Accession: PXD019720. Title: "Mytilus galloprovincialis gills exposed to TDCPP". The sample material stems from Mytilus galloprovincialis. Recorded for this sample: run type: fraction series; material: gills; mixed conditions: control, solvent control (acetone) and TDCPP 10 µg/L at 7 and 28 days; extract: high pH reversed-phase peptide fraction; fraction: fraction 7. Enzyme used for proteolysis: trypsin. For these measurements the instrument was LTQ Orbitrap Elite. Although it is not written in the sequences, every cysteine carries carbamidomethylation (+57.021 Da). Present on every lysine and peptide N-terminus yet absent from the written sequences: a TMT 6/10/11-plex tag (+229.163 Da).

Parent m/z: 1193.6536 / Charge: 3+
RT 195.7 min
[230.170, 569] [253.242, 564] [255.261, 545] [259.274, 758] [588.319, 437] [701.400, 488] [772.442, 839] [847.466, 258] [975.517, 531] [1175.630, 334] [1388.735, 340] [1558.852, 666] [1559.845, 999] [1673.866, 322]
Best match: ASAELAFGADSSVIKDGLNVTVQGISGTGSLR, strong
Modified residues: only the fixed ones | Formula: C149[13C]8H262N40[15N]2O52 | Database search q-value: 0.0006 | Protein: Aspartate aminotransferase (MGAL_10B071831, A0A8B6G9A0) | Protein positions: 106-137 | Taxon: Mytilus galloprovincialis | Observed mass: 3577.939 Da | Residues whose order the peaks leave open: A1-E4, F7-K15, G17-L18, N19-V20, T21-V22, G24-R32
Peak annotations: 230.170 [cleaved tag] | 588.319 [b4] | 701.400 [b5] | 772.442 [b6] | 847.466 [y9] | 975.517 [y10] | 1175.630 [y12] | 1388.735 [y14] | 1558.852 [y16] | 1559.845 [y16 isotope] | 1673.866 [y17]